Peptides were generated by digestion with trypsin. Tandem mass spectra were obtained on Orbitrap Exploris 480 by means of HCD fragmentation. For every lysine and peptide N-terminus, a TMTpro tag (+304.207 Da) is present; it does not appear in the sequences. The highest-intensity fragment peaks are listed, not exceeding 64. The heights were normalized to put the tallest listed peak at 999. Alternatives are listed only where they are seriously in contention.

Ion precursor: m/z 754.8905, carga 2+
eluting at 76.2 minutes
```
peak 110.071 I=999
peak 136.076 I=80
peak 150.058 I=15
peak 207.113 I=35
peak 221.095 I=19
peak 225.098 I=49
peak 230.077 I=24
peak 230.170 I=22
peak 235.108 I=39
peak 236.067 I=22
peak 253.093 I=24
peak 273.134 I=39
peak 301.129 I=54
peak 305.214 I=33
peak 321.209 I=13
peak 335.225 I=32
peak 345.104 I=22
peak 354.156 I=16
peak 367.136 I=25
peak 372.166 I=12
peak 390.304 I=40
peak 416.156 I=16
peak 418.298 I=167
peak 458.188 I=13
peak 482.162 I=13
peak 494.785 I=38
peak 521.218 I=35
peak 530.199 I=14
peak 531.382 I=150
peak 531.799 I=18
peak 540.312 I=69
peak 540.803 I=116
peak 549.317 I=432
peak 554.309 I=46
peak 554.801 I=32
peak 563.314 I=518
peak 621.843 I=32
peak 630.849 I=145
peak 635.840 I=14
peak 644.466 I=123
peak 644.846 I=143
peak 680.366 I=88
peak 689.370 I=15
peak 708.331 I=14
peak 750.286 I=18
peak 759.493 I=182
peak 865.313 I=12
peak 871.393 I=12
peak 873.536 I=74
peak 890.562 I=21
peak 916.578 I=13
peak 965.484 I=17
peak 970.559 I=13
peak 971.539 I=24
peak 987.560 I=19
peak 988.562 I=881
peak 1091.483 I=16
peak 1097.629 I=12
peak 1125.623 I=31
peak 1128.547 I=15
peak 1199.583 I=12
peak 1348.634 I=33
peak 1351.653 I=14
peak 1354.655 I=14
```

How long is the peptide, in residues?
It contains 10 residues.

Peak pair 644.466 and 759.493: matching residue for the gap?
The residue matching the gap of 115.027 is aspartate (D), residue mass 115.027.

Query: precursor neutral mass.
1507.766 Da, found by subtracting 1.00728 from the m/z and multiplying the difference by 2.

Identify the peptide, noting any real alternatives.
ILLDNDHYAM (99%)

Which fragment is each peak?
[(110.071, "imm H"), (136.076, "imm Y"), (150.058, "y1"), (207.113, "int YA-CO"), (221.095, "y2"), (225.098, "int DH-CO"), (230.077, "int DN"), (235.108, "int YA"), (253.093, "int DH"), (273.134, "int HY-CO"), (301.129, "int HY"), (305.214, "tag ion"), (345.104, "int DND"), (367.136, "y6-NH3++"), (372.166, "int HYA"), (390.304, "a1"), (416.156, "int DHY"), (418.298, "b1"), (458.188, "int LDND"), (482.162, "int DNDH"), (521.218, "y4"), (530.199, "int NDHY"), (531.382, "b2"), (554.309, "b7-H2O++"), (554.801, "b7-NH3++"), (563.314, "b7++"), (635.840, "b8-H2O++"), (644.466, "b3"), (644.846, "b8++"), (680.366, "b9++"), (750.286, "y6"), (759.493, "b4"), (865.313, "y7"), (873.536, "b5"), (970.559, "b6-H2O"), (971.539, "b6-NH3"), (988.562, "b6"), (1091.483, "y9"), (1097.629, "a7"), (1125.623, "b7")]

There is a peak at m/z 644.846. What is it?
m/z 644.846 corresponds to b8++, i.e. the first 8 residues (ILLDNDHY), charge 2+.

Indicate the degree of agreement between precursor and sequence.
That is an error of -0.1 ppm, since the calculated m/z is 754.8906.